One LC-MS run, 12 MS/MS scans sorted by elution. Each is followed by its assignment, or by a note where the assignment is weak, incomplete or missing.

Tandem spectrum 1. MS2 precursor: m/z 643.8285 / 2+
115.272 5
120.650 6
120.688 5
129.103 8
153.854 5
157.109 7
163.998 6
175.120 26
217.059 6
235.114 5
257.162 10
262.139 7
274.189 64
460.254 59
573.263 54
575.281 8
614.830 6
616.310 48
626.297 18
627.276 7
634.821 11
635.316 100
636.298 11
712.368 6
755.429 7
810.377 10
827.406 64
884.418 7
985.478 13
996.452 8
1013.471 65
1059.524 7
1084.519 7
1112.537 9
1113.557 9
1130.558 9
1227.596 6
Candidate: RALNQEDGEVR
Posterior probability: 0.99
Not ruled out: none in contention
Peak annotations: [(157.109, "y_1-H2O"), (175.120, "y_1"), (257.162, "y_2-NH3"), (274.189, "y_2"), (460.254, "y_4"), (575.281, "y_5"), (634.821, "precursor-H2O++"), (635.316, "precursor-NH3++"), (810.377, "b_7-NH3"), (827.406, "b_7"), (985.478, "a_9"), (996.452, "b_9-NH3"), (1013.471, "b_9"), (1112.537, "b_10"), (1130.558, "y_10")]

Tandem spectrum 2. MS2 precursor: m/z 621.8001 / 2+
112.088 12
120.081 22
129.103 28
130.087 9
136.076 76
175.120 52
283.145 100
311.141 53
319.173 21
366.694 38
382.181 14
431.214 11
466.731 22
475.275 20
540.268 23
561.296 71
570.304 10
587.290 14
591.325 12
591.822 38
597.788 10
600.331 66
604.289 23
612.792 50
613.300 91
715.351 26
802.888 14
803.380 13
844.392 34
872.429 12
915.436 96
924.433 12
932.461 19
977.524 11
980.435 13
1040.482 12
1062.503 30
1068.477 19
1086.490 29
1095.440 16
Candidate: YFAEQERGSR
Posterior probability: 0.99
Not ruled out: none in contention
Peak annotations: [(112.088, "R-NH3 immonium"), (120.081, "F immonium"), (136.076, "Y immonium"), (175.120, "y_1"), (283.145, "a_2"), (311.141, "b_2"), (319.173, "y_3"), (366.694, "y_6++"), (382.181, "b_3"), (431.214, "y_7++"), (466.731, "y_8++"), (475.275, "y_4"), (540.268, "y_9++"), (587.290, "y_5-NH3"), (612.792, "precursor-H2O++"), (715.351, "y_6-NH3"), (844.392, "y_7-NH3"), (915.436, "y_8-NH3"), (924.433, "b_7"), (932.461, "y_8"), (1040.482, "a_9"), (1062.503, "y_9-NH3"), (1068.477, "b_9")]

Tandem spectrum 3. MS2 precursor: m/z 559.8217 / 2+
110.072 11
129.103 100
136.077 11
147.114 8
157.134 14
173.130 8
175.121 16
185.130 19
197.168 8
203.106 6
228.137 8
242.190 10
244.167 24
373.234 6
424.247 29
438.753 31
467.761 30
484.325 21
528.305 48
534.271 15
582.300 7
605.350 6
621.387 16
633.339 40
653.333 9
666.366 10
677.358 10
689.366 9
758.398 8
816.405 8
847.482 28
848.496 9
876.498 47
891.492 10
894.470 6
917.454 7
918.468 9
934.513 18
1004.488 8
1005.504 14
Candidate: ALSPEHPVLR
Posterior probability: 0.99
Not ruled out: none in contention
Peak annotations: [(110.072, "H immonium"), (157.134, "a_2"), (175.121, "y_1"), (185.130, "b_2"), (244.167, "a_3"), (424.247, "y_7++"), (467.761, "y_8++"), (484.325, "y_4"), (621.387, "y_5"), (847.482, "y_7"), (934.513, "y_8")]

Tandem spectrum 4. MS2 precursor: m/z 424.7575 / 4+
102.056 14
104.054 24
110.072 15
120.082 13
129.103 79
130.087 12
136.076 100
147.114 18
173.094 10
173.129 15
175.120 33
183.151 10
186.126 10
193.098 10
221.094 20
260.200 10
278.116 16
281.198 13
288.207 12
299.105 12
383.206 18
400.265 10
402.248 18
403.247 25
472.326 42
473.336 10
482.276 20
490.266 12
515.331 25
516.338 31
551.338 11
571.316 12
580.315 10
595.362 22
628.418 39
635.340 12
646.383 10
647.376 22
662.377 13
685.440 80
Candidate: RPEVLKIDEEKVLK
Posterior probability: 0.90
Not ruled out: none in contention
Peak annotations: [(102.056, "E immonium"), (129.103, "y_1-H2O"), (130.087, "y_1-NH3"), (147.114, "y_1"), (260.200, "y_2"), (383.206, "b_3"), (482.276, "b_4"), (551.338, "y_9++"), (595.362, "b_5")]

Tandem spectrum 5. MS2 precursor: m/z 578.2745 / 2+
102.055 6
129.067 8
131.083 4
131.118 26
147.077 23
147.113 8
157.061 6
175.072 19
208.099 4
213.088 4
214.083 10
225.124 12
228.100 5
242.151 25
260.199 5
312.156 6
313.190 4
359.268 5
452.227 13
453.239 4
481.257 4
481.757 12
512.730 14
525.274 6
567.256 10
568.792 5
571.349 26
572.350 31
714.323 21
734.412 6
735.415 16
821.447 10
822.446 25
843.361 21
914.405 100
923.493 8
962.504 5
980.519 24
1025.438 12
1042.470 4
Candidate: LQAEFDNYR
Posterior probability: 0.90
Not ruled out: none in contention
Peak annotations: [(102.055, "E immonium"), (225.124, "b_2-NH3"), (242.151, "b_2"), (313.190, "b_3"), (452.227, "y_3"), (512.730, "y_8-H2O++"), (567.256, "y_4"), (714.323, "y_5"), (843.361, "y_6"), (914.405, "y_7"), (1025.438, "y_8-NH3"), (1042.470, "y_8")]
Looks chimeric with: SSGTSYPDVLK/2 at m/z 577.29, with y_1 147.113, b_2 175.072, y_2 260.199, y_3 359.268, y_5 571.349, y_6 734.412, y_7 821.447

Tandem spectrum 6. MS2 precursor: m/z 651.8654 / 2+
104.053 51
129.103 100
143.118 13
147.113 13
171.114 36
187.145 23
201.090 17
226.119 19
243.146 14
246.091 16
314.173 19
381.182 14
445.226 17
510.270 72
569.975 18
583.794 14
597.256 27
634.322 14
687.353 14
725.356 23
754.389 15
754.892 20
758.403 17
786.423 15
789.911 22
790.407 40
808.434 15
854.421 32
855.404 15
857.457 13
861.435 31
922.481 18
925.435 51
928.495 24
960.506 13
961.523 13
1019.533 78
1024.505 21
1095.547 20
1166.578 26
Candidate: VALPNGQIAYTR
Posterior probability: 0.90
Not ruled out: none in contention
Peak annotations: [(143.118, "a_2"), (171.114, "b_2"), (510.270, "y_4"), (808.434, "y_7"), (922.481, "y_8"), (1019.533, "y_9")]
Looks chimeric with: MNKAELVAAVAEKTDM(ox)SK/3 at m/z 651.34, with y_1 147.113, b_2 246.091, y_3 381.182, b_4 445.226, y_5 597.256, b_6 687.353, y_6 725.356, b_7 786.423, b_8 857.457, y_8 925.435, b_9 928.495, y_9 1024.505, y_10 1095.547, y_11 1166.578

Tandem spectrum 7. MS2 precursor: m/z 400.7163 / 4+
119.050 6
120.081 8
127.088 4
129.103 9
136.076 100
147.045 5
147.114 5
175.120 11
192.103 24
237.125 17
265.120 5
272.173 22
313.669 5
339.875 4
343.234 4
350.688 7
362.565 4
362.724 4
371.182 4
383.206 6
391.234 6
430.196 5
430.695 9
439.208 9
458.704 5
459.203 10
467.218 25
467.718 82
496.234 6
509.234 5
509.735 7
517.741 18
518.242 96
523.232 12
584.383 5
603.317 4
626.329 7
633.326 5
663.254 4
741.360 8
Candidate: LFKVEEIDGGDLHK
Posterior probability: 0.60
Not ruled out: none in contention
Peak annotations: [(120.081, "F immonium"), (129.103, "y_1-H2O"), (147.114, "y_1"), (313.669, "y_6++"), (371.182, "y_7++"), (626.329, "y_6"), (741.360, "y_7")]

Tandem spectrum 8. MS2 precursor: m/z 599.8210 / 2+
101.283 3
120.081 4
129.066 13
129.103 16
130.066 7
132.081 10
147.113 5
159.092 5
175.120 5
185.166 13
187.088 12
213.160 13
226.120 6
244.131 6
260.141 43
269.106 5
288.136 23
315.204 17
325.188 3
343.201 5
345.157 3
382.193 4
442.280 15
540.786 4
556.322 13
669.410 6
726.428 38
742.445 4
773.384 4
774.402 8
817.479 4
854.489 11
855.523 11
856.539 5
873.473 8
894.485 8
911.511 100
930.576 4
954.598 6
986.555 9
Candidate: TWGQGLNPVAR
Posterior probability: 0.99
Not ruled out: none in contention
Peak annotations: [(159.092, "W immonium"), (175.120, "y_1"), (260.141, "a_2"), (288.136, "b_2"), (325.188, "int(LNP)"), (345.157, "b_3"), (442.280, "y_4"), (540.786, "y_10-NH3++"), (556.322, "y_5"), (669.410, "y_6"), (726.428, "y_7"), (854.489, "y_8"), (894.485, "y_9-NH3"), (911.511, "y_9")]
Looks chimeric with: DKVLNISIPAK/2 at m/z 599.37, with y_1 147.113, b_2 244.131, y_3 315.204, b_3 343.201, y_7 742.445, y_9 954.598

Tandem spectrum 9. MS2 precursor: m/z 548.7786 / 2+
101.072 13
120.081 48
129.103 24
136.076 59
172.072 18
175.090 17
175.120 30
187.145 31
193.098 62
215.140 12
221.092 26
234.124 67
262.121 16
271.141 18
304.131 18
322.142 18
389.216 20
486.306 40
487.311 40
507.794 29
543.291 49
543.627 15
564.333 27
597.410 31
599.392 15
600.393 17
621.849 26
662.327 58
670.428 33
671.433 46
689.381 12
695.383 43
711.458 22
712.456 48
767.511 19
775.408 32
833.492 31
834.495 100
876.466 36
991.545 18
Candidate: GYTLDPFQR
Posterior probability: 0.98
Not ruled out: none in contention
Peak annotations: [(101.072, "Q immonium"), (120.081, "F immonium"), (136.076, "Y immonium"), (175.120, "y_1"), (193.098, "a_2"), (221.092, "b_2"), (304.131, "b_3-H2O"), (322.142, "b_3"), (662.327, "y_5"), (775.408, "y_6"), (876.466, "y_7")]
Looks chimeric with: NFYALPITR/2 at m/z 547.81, with b_2 262.121, y_4 486.306, y_5 599.392, y_6 670.428, y_7 833.492

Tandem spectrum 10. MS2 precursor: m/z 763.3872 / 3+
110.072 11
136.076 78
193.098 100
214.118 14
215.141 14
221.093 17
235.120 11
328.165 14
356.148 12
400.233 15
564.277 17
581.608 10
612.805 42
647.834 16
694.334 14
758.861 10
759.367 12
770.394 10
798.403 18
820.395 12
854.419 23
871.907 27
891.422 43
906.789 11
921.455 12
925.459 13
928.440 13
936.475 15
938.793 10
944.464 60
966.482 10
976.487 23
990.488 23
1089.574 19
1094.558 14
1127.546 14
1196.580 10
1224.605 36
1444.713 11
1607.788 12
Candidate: VNNAPVQNSADLVHDLYQYK
Posterior probability: 0.60
Not ruled out: none in contention
Peak annotations: [(110.072, "H immonium"), (136.076, "Y immonium"), (214.118, "b_2"), (328.165, "b_3"), (820.395, "b_8-NH3"), (936.475, "y_16-H2O++"), (966.482, "y_7")]

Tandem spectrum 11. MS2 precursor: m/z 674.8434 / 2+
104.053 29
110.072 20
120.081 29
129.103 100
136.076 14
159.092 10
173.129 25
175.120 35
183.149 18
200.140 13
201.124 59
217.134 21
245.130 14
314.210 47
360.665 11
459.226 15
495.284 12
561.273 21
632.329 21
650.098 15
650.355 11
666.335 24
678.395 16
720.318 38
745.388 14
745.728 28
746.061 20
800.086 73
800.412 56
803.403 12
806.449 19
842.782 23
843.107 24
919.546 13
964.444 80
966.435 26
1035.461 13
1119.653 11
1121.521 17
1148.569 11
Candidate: SLLAPFPADMMR
Posterior probability: 0.90
Not ruled out: none in contention
Peak annotations: [(104.053, "M immonium"), (120.081, "F immonium"), (173.129, "a_2"), (175.120, "y_1"), (201.124, "b_2"), (314.210, "b_3"), (360.665, "y_6++"), (666.335, "precursor-NH3++"), (720.318, "y_6"), (964.444, "y_8"), (1148.569, "y_10")]

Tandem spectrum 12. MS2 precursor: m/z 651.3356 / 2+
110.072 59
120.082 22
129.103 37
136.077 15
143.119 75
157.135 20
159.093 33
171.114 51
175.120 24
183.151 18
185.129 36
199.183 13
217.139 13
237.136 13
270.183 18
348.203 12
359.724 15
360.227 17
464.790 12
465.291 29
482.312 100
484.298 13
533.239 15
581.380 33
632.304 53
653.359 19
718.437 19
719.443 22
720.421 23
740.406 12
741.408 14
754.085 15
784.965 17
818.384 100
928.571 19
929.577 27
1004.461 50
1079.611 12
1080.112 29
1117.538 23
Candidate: LALWWVDDAGR
Posterior probability: 0.99
Not ruled out: none in contention
Peak annotations: [(157.135, "a_2"), (159.093, "W immonium"), (175.120, "y_1"), (185.129, "b_2"), (484.298, "b_4"), (533.239, "y_5"), (632.304, "y_6"), (818.384, "y_7"), (1004.461, "y_8"), (1117.538, "y_9")]
Looks chimeric with: GLVATPDDVRETVFGLPLHVPPLR/4 at m/z 650.37, with b_2 171.114, b_3 270.183, y_4 482.312, y_5 581.380, y_6 718.437

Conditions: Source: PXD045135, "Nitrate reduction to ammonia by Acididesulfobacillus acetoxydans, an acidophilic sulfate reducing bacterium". Source organism: Acididesulfobacillus acetoxydans. Recorded for this sample: strain: DSM 29876; material: cells; medium: anoxic basal medium with glycerol and yeast extract; time: mid-exponential phase; treatment: nitrate as electron acceptor (20 mM nitrate). Digested with trypsin. The peptide ions were fragmented by HCD; the mass spectrometer was Orbitrap Exploris 480.